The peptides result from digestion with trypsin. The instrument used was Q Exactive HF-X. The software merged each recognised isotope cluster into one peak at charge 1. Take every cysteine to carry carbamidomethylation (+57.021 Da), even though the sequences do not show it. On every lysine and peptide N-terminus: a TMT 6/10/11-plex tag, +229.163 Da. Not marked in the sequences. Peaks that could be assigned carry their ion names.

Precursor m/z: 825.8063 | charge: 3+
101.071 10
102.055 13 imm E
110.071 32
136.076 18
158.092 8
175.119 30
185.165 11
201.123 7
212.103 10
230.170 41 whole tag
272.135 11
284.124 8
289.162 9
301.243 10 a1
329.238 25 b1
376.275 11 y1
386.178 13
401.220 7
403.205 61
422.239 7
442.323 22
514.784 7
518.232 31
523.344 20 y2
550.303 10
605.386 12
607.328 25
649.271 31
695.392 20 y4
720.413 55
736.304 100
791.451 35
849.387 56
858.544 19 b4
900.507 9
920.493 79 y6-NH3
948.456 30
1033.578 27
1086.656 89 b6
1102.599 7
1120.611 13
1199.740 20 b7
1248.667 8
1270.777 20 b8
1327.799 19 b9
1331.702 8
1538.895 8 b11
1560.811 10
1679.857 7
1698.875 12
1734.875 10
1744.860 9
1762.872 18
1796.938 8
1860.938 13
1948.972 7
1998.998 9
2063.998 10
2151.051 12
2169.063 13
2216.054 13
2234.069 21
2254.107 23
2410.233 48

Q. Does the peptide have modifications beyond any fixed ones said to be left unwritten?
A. No reportable modification.

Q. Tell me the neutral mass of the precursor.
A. 2474.397 Da; that is (m/z − 1.00728) times 3.

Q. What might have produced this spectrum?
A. VKGDLDIAGPNLEGDFK, near certain

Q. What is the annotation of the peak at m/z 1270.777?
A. m/z 1270.777, ion b8, the first 8 residues (VKGDLDIA), charge 1+.

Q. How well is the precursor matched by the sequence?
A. Computed m/z 825.8069, giving -0.7 ppm error.

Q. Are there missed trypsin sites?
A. 1 (after K2).

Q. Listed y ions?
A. y1, y2 and y4.